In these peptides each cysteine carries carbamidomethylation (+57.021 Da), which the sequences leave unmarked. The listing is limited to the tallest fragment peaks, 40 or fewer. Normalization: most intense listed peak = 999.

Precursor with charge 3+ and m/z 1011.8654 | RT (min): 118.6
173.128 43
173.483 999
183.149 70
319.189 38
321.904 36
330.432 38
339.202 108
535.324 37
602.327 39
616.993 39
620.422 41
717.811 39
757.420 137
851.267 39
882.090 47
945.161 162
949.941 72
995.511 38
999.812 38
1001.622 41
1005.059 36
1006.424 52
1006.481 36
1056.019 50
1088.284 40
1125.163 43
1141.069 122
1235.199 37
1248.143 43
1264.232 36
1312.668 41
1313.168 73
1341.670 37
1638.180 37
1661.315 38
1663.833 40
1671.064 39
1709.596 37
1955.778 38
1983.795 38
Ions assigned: a2 at 173.128, y7 at 757.420, y25^3+ at 945.161, y16^2+ at 949.941, y17^2+ at 1006.481, y18^2+ at 1056.019, y20^2+ at 1141.069, y22^2+ at 1248.143
ID: SLPIQTIGLVLYDDNLDKYDPDTAVVR
Confidence in the match: tentative

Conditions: Species of origin: Chlamydomonas reinhardtii. Sample details: material: soluble secretome of mating gametes; extract: SDS-PAGE gel slice, tryptic digest. Protease for the digest: trypsin. The spectra come from Orbitrap Fusion, and fragmentation was by HCD.